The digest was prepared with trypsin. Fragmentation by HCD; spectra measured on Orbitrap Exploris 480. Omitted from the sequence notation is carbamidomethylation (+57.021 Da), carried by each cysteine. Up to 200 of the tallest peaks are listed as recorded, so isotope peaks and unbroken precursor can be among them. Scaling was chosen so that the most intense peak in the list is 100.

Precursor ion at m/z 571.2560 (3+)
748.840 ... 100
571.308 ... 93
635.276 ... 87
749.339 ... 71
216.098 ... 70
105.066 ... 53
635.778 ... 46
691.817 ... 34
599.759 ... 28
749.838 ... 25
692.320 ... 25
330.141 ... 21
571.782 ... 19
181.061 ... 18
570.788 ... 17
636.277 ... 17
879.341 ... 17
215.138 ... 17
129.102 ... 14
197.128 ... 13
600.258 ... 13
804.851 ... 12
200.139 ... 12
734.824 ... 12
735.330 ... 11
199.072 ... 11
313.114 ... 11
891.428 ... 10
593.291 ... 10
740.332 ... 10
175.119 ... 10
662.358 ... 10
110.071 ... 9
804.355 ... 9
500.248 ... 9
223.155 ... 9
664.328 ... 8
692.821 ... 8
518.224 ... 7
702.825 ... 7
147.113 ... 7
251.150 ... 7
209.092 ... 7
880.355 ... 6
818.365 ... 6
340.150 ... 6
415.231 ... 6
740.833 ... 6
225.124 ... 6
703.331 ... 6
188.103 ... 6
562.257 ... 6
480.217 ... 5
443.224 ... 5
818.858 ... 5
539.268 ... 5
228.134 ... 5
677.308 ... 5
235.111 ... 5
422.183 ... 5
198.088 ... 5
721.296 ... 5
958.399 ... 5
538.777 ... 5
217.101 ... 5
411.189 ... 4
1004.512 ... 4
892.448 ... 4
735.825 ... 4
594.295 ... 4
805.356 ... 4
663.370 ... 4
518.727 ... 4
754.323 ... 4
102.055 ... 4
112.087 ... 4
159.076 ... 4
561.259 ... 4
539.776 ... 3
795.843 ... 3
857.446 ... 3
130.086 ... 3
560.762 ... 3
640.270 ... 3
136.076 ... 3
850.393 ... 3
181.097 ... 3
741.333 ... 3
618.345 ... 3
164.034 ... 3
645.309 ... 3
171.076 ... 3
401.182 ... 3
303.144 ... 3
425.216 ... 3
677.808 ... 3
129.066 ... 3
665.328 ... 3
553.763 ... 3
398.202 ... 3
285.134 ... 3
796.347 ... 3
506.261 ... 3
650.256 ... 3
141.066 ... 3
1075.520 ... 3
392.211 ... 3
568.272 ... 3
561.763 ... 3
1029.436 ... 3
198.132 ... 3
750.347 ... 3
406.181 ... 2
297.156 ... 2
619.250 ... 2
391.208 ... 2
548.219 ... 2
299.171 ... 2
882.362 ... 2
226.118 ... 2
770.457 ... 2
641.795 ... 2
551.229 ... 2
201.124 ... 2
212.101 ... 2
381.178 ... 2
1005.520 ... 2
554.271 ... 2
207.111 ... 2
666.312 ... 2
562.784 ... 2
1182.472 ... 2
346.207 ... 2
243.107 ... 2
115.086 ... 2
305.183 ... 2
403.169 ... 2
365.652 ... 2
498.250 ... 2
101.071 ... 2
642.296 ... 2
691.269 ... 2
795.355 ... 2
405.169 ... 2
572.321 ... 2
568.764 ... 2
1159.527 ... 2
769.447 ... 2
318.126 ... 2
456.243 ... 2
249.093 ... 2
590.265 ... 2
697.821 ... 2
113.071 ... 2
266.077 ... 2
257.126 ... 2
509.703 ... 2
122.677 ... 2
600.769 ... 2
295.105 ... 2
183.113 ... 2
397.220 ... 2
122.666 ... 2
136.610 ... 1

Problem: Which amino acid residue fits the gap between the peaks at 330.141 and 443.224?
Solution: The interval measures 113.083 and matches leucine or isoleucine (L/I), residue mass 113.084.

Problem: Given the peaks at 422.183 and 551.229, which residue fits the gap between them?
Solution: They sit 129.046 apart, and that matches glutamate (E) (residue mass 129.043).

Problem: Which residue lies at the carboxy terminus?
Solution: Residue: arginine (R).

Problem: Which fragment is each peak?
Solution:
* 175.119 = y1 +R
* 422.183 = y3 +SC
* 551.229 = y4 +E
* 879.341 = y7 +PAC
* 518.224 = y8^2+ +R
* 599.759 = y9^2+ +Y
* 635.276 = y10^2+ +A
* 691.817 = y11^2+ +I
* 748.840 = y12^2+ +N
* 216.098 = b2 +SQ
* 330.141 = b3 +N
* 443.224 = b4 +I
* 318.126 = y2-NH3
* 740.332 = y12-NH3^2+
* 804.355 = y13-NH3^2+
* 198.088 = b2-H2O
* 199.072 = b2-NH3
* 313.114 = b3-NH3
* 425.216 = b4-H2O
* 188.103 = a2
* 415.231 = a4
* 200.139 = internal NI-CO
* 228.134 = internal NI
* 243.107 = internal QN
* 299.171 = internal NIA
* 391.208 = internal AYR
* 101.071 = Q immonium
* 102.055 = E immonium
* 112.087 = R-NH3 immonium
* 136.076 = Y immonium
* 217.101 = b2 13C
* 518.727 = y8^2+ 13C
* 600.258 = y9^2+ 13C
* 635.778 = y10^2+ 13C
* 636.277 = y10^2+ 13C2
* 692.320 = y11^2+ 13C
* 692.821 = y11^2+ 13C2
* 740.833 = y12-NH3^2+ 13C
* 741.333 = y12-NH3^2+ 13C2
* 749.339 = y12^2+ 13C
* 749.838 = y12^2+ 13C2
* 804.851 = y13-NH3^2+ 13C
* 805.356 = y13-NH3^2+ 13C2

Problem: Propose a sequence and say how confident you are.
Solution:
#1 SQNIAYRPACESCR [highly likely, 90%]
Likely interfering peptide: ELDAM[Oxidation]REDAASNSGTK/3 at m/z 570.92, with y1 147.113, y3 305.183, y4 392.211, y6 593.291, y7 664.328, y9 850.393